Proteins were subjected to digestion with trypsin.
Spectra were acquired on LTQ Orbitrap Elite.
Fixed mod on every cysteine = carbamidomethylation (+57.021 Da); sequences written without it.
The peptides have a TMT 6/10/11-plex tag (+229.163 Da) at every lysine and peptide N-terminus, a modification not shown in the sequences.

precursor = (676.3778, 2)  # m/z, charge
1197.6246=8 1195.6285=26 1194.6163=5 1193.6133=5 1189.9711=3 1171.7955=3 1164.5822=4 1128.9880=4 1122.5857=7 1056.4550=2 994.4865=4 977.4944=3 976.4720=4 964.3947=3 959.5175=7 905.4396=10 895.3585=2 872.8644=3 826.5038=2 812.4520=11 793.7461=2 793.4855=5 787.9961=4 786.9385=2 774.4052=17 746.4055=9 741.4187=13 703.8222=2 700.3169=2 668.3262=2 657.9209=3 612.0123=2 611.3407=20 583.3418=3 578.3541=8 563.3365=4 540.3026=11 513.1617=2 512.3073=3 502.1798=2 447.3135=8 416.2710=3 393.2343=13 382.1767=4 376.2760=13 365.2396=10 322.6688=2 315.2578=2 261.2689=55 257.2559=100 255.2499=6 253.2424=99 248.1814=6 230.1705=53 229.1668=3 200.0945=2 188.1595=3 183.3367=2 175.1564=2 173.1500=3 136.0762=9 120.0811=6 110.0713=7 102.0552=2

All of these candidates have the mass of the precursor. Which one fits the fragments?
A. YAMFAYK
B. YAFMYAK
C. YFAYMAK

YFAYMAK, option C.

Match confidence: near certain
Assignments: cleaved tag at 230.1705 | b_3 at 611.3407 | b_4 at 774.4052 | b_1 at 393.2343 | y_1 at 376.2760 | y_4 at 741.4187 | b_2 at 540.3026 | y_5 at 812.4520 | a_1 at 365.2396 | b_5 at 905.4396 | imm. Y at 136.0762 | a_4 at 746.4055 | y_3 at 578.3541 | y_2 at 447.3135 | y_6 at 959.5175 | imm. F at 120.0811 | b_6 at 976.4720 | internal FAY at 382.1767 | a_3 at 583.3418 | a_2 at 512.3073